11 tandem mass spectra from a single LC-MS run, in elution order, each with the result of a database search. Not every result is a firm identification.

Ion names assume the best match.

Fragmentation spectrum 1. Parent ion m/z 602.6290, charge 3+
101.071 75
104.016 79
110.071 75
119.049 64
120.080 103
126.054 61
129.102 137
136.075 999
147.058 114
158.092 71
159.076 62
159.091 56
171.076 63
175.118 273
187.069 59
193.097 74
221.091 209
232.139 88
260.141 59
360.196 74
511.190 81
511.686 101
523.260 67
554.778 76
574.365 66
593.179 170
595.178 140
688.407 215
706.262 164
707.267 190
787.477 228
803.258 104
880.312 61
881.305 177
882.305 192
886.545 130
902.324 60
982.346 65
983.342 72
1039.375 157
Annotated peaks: 175.118: y1 | 574.365: y5 | 688.407: y6 | 787.477: y7 | 886.545: y8 | 158.092: y1-NH3 | 803.258: b8-H2O | 902.324: b9-H2O | 101.071: a1
Candidate sequences:
1. QSSGENCDVVVNTLGKR, probability 0.90

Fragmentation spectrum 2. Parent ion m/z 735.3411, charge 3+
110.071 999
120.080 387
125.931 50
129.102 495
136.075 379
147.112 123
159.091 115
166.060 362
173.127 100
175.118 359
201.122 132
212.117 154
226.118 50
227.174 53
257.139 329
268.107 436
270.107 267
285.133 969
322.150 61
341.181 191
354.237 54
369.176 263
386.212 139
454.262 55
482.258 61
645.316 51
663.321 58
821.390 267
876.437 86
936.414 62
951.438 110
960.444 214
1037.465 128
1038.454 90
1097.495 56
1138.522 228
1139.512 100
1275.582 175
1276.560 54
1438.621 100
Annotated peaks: 175.118: y1 | 663.321: y7 | 821.390: y9 | 936.414: y10 | 1037.465: y11 | 1438.621: y14 | 960.444: y19++ | 285.133: b2 | 645.316: y7-H2O | 951.438: y19-H2O++ | 257.139: a2 | 173.127: int. IS-CO | 201.122: int. IS | 270.107: int. PGD | 369.176: int. PGDV | 482.258: int. PGDVI | 110.071: imm(H) | 120.080: imm(F) | 136.075: imm(Y)
Candidate sequences:
1. FHPGDVIYHTTDGTGGCISAR, probability 0.90

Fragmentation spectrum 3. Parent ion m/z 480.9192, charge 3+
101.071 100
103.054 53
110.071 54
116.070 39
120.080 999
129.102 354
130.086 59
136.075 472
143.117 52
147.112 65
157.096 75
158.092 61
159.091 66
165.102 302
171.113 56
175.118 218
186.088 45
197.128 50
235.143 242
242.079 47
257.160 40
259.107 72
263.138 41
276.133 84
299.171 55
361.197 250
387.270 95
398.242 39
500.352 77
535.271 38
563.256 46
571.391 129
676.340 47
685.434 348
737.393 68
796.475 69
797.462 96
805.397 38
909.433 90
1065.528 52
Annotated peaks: 147.112: y1 | 737.393: y6 | 909.433: y8 | 1065.528: y10 | 263.138: b2 | 129.102: y1-H2O | 130.086: y1-NH3 | 235.143: a2 | 143.117: int. IG-CO | 157.096: int. GV | 171.113: int. IG | 120.080: imm(F) | 136.075: imm(Y)
Candidate sequences:
1. YVIGVGDAFRSEK, probability 0.90
Likely co-fragmented peptide: FQNALLVR, charge 2, m/z 480.78; its peaks: 175.118: y1 | 276.133: b2 | 387.270: y3 | 500.352: y4 | 571.391: y5 | 685.434: y6

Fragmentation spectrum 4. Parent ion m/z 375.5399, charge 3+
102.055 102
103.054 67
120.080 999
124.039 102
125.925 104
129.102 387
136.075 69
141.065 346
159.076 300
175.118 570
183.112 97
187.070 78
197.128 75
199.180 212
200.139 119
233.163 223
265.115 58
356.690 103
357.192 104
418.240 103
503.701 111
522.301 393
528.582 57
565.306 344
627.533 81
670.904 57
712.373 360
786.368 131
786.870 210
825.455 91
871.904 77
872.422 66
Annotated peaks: 175.118: y1 | 418.240: y3 | 565.306: y4 | 712.373: y5 | 356.690: y5++ | 825.455: y6 | 187.070: b2 | 159.076: a2 | 102.055: imm(E) | 120.080: imm(F)
Candidate sequences:
1. GEILFFKDR, probability 0.99

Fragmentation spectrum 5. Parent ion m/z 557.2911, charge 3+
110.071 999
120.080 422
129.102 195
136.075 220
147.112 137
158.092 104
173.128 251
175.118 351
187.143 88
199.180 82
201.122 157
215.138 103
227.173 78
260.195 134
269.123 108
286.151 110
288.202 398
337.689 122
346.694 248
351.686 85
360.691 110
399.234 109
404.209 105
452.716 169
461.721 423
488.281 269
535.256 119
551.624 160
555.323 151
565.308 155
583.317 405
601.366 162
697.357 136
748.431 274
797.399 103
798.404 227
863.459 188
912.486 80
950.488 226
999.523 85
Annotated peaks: 175.118: y1 | 288.202: y2 | 488.281: y4 | 601.366: y5 | 748.431: y6 | 863.459: y7 | 950.488: y8 | 286.151: b2 | 399.234: b3 | 583.317: b5 | 360.691: b6++ | 404.209: b7++ | 461.721: b8++ | 535.256: b9++ | 158.092: y1-NH3 | 269.123: b2-NH3 | 565.308: b5-H2O | 351.686: b6-H2O++ | 452.716: b8-H2O++ | 555.323: a5 | 110.071: imm(H) | 120.080: imm(F)
Candidate sequences:
1. ERLPSHSDFLAELR, probability 0.99

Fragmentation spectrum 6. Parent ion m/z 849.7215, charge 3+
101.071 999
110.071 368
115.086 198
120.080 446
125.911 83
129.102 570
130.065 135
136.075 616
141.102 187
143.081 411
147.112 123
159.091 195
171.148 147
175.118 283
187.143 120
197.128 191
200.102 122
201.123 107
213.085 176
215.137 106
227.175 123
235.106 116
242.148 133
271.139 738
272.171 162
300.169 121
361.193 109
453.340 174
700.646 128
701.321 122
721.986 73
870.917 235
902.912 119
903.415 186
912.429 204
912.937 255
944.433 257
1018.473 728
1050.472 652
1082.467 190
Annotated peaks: 175.118: y1 | 902.912: y15++ | 1082.467: y18++ | 143.081: b2 | 271.139: b3 | 870.917: y15-CH4SO++ | 1050.472: y18-CH4SO++ | 115.086: a2 | 101.071: imm(Q) | 903.415: y15++ isotope
Candidate sequences:
1. AAQLPDM(ox)PLEELGQQVDCDRM(ox)R, probability 0.60

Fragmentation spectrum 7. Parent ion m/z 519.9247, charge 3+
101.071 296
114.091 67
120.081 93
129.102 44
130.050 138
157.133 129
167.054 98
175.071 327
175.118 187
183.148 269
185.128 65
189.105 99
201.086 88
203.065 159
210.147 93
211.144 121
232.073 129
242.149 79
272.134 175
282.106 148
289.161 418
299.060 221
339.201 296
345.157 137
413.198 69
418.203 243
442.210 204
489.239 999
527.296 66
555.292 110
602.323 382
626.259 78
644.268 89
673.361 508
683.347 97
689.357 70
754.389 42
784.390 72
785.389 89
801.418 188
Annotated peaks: 175.118: y1 | 289.161: y2 | 418.203: y3 | 489.239: y4 | 602.323: y5 | 673.361: y6 | 801.418: y7 | 203.065: b2 | 413.198: b4 | 644.268: b6 | 272.134: y2-NH3 | 784.390: y7-NH3 | 282.106: b3-H2O | 626.259: b6-H2O | 175.071: a2 | 157.133: int. AI-CO | 183.148: int. PI-CO | 185.128: int. AI | 201.086: int. AE | 211.144: int. PI | 232.073: int. QC | 242.149: int. IQ | 339.201: int. PIQ | 345.157: int. IQC | 442.210: int. PIQC | 555.292: int. PIQCI | 683.347: int. PIQCIQ | 101.071: imm(Q)
Candidate sequences:
1. DSPIQCIQAIAENR, probability 0.99

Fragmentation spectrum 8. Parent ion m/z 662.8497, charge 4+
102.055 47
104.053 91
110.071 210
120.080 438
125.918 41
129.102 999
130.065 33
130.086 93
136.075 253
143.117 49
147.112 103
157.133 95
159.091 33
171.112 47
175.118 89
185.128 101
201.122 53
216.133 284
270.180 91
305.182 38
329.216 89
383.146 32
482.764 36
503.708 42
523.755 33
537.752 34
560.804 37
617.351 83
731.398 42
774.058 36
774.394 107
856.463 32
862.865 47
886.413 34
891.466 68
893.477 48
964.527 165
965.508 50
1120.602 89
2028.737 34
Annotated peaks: 147.112: y1 | 305.182: y3 | 893.477: y8 | 964.527: y9 | 482.764: y9++ | 1120.602: y11 | 560.804: y11++ | 617.351: y12++ | 731.398: y14++ | 856.463: y16++ | 774.058: y21+++ | 216.133: b2 | 329.216: b3 | 537.752: b9++ | 129.102: y1-H2O | 130.086: y1-NH3 | 143.117: int. IG-CO | 157.133: int. IA-CO | 171.112: int. IG | 185.128: int. IA | 270.180: int. IGV | 383.146: int. MNH | 102.055: imm(E) | 104.053: imm(M) | 110.071: imm(H) | 120.080: imm(F) | 136.075: imm(Y)
Candidate sequences:
1. SKIAEYMNHLIDIGVAGFRLDASK, probability 0.45
2. SKIAEYMNHLIDIGVAGFRIDASK, probability 0.45
The I/L forms fit the peaks equally well.

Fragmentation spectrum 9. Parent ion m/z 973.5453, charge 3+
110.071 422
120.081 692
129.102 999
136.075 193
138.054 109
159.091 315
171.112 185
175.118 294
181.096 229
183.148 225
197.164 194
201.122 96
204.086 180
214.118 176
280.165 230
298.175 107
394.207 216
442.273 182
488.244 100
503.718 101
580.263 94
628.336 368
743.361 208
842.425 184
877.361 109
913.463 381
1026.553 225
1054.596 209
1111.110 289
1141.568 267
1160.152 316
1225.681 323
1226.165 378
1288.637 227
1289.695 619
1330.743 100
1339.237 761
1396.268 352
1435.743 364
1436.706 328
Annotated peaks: 175.118: y1 | 1054.596: y10 | 1330.743: y12 | 1160.152: y20++ | 1225.681: y21++ | 1289.695: y23++ | 1339.237: y24++ | 136.075: imm(Y)
Candidate sequences:
1. KIVGAMVQIITYRDYLPLVLGPTAMR, probability 0.90
Likely co-fragmented peptide: VNPTVFFDIAVDGEPLGR, charge 2, m/z 973.50; its peaks: 214.118: b2 | 442.273: y4 | 628.336: y6 | 743.361: y7 | 1026.553: y10

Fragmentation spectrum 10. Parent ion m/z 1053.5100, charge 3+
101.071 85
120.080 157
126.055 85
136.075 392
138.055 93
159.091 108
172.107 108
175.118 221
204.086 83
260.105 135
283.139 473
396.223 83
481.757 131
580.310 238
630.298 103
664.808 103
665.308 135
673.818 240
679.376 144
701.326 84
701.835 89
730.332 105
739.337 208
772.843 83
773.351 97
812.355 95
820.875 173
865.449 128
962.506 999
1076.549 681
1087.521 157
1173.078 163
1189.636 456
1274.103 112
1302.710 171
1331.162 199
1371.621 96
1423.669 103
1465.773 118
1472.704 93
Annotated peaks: 175.118: y1 | 580.310: y4 | 679.376: y5 | 865.449: y6 | 962.506: y7 | 481.757: y7++ | 1076.549: y8 | 1189.636: y9 | 1302.710: y10 | 1465.773: y11 | 1173.078: y18++ | 1274.103: y20++ | 1371.621: b23++ | 772.843: b14-H2O++ | 773.351: b14-NH3++ | 283.139: int. PGQ | 396.223: int. PGQL | 101.071: imm(Q) | 136.075: imm(Y) | 159.091: imm(W)
Candidate sequences:
1. ESPGQLSDYRVENSMYIINPWVYLER, probability 0.90

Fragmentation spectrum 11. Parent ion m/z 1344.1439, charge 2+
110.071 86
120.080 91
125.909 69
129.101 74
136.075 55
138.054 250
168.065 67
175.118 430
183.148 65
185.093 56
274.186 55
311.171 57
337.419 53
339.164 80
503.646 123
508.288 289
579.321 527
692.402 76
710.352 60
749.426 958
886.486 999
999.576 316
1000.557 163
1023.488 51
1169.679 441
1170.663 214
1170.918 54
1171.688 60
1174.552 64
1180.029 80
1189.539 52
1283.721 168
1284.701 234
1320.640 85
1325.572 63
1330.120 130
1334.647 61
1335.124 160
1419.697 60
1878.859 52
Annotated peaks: 175.118: y1 | 274.186: y2 | 508.288: y4 | 579.321: y5 | 692.402: y6 | 749.426: y7 | 886.486: y8 | 999.576: y9 | 1169.679: y11 | 1283.721: y12 | 339.164: b4 | 311.171: a4 | 185.093: int. SP | 110.071: imm(H) | 120.080: imm(F)
Candidate sequences:
1. (pyro)-QAGVCFGDSGSPLVCNGLIHGIASFVR, probability 0.90

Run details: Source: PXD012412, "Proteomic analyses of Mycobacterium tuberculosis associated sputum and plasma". Species listed for the study: Mycobacterium tuberculosis and Homo sapiens. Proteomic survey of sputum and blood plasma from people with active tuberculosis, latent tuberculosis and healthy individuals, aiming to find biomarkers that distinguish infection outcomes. The sample: extract: FASP tryptic digest. Protease: trypsin. Instrument: Q Exactive (fragmentation by HCD).